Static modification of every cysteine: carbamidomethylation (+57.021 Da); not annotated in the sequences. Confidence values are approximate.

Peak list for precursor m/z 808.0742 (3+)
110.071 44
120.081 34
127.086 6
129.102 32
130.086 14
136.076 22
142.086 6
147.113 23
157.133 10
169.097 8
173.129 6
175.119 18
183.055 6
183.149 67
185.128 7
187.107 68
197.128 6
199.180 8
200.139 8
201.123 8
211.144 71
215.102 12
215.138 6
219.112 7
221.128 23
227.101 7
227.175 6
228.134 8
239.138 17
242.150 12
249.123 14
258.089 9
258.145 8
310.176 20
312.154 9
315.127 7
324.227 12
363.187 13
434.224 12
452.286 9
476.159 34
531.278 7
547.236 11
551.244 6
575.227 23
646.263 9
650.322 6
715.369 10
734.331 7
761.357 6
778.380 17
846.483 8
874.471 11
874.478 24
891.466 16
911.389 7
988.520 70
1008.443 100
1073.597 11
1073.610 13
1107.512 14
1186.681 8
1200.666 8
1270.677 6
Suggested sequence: DVPLIQVDAHNIVPCW(diox)VASEK
Confidence: 0.40
Neutral mass: 2421.201 Da
Matched peaks:
- 147.11: y1
- 363.19: y3
- 434.22: y4
- 911.39: y7
- 1008.44: y8
- 1107.51: y9
- 215.10: b2
- 312.15: b3
- 129.10: y1-H2O
- 130.09: y1-NH3
- 258.15: y2-H2O
- 734.33: y6-NH3
- 187.11: a2
- 324.23: internal PLI
- 452.29: internal PLIQ
- 476.16: internal PCW(diox)
- 575.23: internal VPCW(diox)
- 646.26: internal PCW(diox)VA
- 110.07: imm. H

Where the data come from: Organisms in this study: Spodoptera frugiperda and Trichoplusia ni. Recorded for this sample: strain: Sf21; material: cells; extract: tryptic peptides, high pH reversed-phase prefractionated; method: MaxQuant Andromeda peak list, HCD FTMS. The proteins had been digested by trypsin. Fragment m/z values are singly charged equivalents where a charge could be assigned, and as recorded otherwise.